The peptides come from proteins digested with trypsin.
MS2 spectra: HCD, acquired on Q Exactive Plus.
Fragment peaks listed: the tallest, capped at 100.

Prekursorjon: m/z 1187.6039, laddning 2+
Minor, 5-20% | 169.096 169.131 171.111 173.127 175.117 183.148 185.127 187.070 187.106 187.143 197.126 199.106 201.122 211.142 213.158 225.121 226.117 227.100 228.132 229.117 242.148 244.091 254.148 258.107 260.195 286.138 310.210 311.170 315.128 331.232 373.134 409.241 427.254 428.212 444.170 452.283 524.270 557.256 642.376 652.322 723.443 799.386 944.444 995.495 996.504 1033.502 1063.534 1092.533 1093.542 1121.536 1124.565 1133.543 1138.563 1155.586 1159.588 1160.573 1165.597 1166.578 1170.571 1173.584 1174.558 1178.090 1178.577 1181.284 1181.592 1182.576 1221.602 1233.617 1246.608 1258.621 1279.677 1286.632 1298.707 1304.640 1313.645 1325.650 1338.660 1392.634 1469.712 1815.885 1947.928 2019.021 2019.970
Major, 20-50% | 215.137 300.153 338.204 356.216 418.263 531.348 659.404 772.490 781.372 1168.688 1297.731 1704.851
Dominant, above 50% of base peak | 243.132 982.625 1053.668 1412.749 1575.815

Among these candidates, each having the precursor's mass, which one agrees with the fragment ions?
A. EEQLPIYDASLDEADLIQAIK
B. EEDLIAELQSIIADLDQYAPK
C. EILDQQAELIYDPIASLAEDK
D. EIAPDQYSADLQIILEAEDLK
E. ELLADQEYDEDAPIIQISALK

Choice E, ELLADQEYDEDAPIIQISALK. Matched b and y ions by option: 2 for A, 0 for B, 4 for C, 2 for D and 18 for E.

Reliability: 99%
Peak annotations: 169.10 [int. AP], 173.13 [int. IS-CO], 183.15 [int. PI-CO], 185.13 [int. LA], 187.07 [int. AD], 201.12 [int. IS], 211.14 [int. PI], 215.14 [a2], 225.12 [b2-H2O], 242.15 [int. IQ], 243.13 [b2], 244.09 [int. DQ], 258.11 [int. QE], 260.20 [y2], 300.15 [int. LAD], 315.13 [int. ADQ], 331.23 [y3], 338.20 [b3-H2O], 356.22 [b3], 373.13 [int. DQE], 409.24 [b4-H2O], 418.26 [y4], 427.25 [b4], 428.21 [int. LADQ], 444.17 [int. ADQE], 452.28 [int. PIIQ], 524.27 [b5-H2O], 531.35 [y5], 642.38 [y6-NH3], 652.32 [b6-H2O], 659.40 [y6], 772.49 [y7], 781.37 [b7-H2O], 799.39 [b7], 982.63 [y9], 1053.67 [y10], 1168.69 [y11], 1297.73 [y12], 1412.75 [y13], 1575.82 [y14], 1704.85 [y15], 1815.89 [y16-NH3], 1947.93 [y17]